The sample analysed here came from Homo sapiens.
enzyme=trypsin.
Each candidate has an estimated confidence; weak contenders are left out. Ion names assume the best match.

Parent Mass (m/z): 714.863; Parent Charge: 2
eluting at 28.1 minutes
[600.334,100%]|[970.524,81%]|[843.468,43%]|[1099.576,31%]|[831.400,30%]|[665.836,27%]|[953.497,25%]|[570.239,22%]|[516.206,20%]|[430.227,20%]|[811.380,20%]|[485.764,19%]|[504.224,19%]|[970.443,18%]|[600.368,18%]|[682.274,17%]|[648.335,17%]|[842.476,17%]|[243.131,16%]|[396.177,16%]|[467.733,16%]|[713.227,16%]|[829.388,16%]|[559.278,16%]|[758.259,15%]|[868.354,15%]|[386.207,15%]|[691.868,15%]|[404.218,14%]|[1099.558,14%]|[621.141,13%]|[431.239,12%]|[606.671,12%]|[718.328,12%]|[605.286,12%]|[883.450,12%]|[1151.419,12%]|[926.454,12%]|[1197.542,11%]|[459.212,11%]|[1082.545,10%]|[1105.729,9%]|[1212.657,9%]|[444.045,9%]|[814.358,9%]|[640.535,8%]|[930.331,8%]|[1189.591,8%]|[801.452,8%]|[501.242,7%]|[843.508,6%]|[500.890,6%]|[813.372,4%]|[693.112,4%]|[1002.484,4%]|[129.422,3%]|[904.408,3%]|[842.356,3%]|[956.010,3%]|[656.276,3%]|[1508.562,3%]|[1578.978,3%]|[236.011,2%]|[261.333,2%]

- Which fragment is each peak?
  404.218: y3 +EQK, 600.334: y5 +PV, 842.476: y7 +EI, 970.524: y8 +Q, 485.764: y8^2, 1099.558: y9 +E, 1212.657: y10 +I, 459.212: b4, 829.388: b7 +QEI, 926.454: b8 +P, 386.207: y3-H2O, 953.497: y8-NH3, 1082.545: y9-NH3, 570.239: b5-NH3, 811.380: b7-H2O

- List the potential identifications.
  SEIEQEIPVEQK
Assignment confidence: firm
Alternatives: none in contention

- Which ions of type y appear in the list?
  y3, y5, y7, y8, y9 and y10.

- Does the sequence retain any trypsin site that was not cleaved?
  The peptide contains none.

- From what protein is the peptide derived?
  Nucleolar RNA helicase 2 (DDX21, Q9NR30), residues 173 to 184.

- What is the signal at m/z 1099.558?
  m/z 1099.558 is labelled y9, which refers to the last 9 residues (EQEIPVEQK), charge 1+.